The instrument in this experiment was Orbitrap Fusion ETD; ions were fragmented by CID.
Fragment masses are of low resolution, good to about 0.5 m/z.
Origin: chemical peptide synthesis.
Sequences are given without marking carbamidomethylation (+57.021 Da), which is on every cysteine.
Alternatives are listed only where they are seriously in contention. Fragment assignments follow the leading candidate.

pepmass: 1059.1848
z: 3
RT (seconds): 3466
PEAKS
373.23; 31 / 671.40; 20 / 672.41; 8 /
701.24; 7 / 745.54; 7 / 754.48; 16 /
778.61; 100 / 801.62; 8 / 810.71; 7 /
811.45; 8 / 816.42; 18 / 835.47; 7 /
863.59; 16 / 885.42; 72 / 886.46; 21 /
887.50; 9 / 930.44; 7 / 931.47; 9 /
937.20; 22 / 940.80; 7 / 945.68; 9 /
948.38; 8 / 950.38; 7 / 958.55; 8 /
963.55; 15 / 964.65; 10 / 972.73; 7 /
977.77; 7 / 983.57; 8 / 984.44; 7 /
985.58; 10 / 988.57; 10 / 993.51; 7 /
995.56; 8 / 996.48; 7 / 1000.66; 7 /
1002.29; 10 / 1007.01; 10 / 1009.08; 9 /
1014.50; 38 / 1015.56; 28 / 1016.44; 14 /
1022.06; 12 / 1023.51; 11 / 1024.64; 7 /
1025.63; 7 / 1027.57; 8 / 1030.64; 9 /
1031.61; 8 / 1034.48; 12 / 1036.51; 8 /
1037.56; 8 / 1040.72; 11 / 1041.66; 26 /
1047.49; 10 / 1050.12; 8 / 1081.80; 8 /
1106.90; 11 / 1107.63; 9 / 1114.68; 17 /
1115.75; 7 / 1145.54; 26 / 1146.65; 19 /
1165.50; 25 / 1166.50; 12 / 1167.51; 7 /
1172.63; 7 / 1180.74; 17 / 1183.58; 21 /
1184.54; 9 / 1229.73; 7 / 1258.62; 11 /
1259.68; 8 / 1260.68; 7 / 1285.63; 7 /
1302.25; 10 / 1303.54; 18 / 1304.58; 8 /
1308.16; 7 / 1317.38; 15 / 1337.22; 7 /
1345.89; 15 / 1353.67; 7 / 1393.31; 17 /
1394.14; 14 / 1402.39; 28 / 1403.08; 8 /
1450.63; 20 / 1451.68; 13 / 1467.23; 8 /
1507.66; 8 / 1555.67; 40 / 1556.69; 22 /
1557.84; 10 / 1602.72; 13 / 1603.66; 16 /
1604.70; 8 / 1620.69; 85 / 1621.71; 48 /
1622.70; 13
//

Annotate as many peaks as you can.
| m/z | ion |
|---|---|
| 373.23 | y3 |
| 701.24 | y6 |
| 885.42 | y8 |
| 1014.50 | y9 |
| 1145.54 | y10 |
| 1258.62 | y11 |
| 1555.67 | y14 |
| 778.61 | y14^2+ |
| 863.59 | y16^2+ |
| 937.20 | y17^2+ |
| 993.51 | y18^2+ |
| 1114.68 | y20^2+ |
| 948.38 | b9 |
| 1303.54 | b12 |
| 1450.63 | b13 |
| 1507.66 | b14 |
| 754.48 | b14^2+ |
| 1620.69 | b15 |
| 1302.25 | b24^2+ |
| 1345.89 | b25^2+ |
| 1402.39 | b26^2+ |
| 1041.66 | y19-H2O^2+ |
| 930.44 | b9-H2O |
| 1285.63 | b12-H2O |
| 1602.72 | b15-H2O |
| 950.38 | b18-H2O^2+ |
| 1007.01 | b19-H2O^2+ |
| 1393.31 | b26-H2O^2+ |
| 886.46 | y8 M+1 |
| 1015.56 | y9 M+1 |
| 1146.65 | y10 M+1 |
| 1259.68 | y11 M+1 |
| 1304.58 | b12 M+1 |
| 1451.68 | b13 M+1 |
| 1556.69 | y14 M+1 |
| 1621.71 | b15 M+1 |

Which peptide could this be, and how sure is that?
ATADTCQSIQNLFGIPAELMEPSQSLPEK, probability 0.99

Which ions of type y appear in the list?
y3, y6, y8, y9, y10, y11, y14, y16, y17, y18 and y20.

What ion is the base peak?
m/z 778.61: y14^2+, the last 14 residues (PAELMEPSQSLPEK), charge 2+.

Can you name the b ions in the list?
b9, b12, b13, b14, b15, b24, b25 and b26.

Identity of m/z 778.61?
At m/z 778.61 the ion is y14^2+, which denotes the last 14 residues (PAELMEPSQSLPEK), charge 2+.